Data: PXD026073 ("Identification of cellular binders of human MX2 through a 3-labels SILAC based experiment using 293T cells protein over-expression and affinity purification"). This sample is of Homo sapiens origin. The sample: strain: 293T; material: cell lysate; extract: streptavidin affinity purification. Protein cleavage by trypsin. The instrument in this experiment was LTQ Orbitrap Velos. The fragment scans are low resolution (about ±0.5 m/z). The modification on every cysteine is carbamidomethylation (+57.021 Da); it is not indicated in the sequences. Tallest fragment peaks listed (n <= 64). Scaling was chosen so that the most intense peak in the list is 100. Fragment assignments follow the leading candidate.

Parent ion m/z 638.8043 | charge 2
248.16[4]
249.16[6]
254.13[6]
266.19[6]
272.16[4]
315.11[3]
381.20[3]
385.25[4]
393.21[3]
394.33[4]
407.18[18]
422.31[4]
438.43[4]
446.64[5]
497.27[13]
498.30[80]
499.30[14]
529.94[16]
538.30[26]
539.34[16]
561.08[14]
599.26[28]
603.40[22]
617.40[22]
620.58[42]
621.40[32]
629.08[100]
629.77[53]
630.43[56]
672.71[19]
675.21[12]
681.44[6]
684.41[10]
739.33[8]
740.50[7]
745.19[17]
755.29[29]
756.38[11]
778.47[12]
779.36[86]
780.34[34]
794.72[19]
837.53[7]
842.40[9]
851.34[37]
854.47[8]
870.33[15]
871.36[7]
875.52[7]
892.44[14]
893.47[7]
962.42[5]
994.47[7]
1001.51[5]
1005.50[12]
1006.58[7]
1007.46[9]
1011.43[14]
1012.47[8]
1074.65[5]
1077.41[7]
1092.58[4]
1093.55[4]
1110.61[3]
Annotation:
ion	m/z
y3	407.18
y4	538.30
y5	675.21
y7	875.52
y7 2+	438.43
y8	962.42
y9	1077.41
y10 2+	603.40
b3	315.11
b7	739.33
b8	870.33
b4-NH3	385.25
prec-H2O 2+	629.77
b8 isotope	871.36
Potential peptides:
1) AQDSSLHMPER[Label:13C(6)] | very strong
Modified residues: a heavy SILAC label on R11; Molecular formula: C45[13C]6H83N17O19S; Calculated monoisotopic mass: 1275.5973 Da; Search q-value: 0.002; Species: Homo sapiens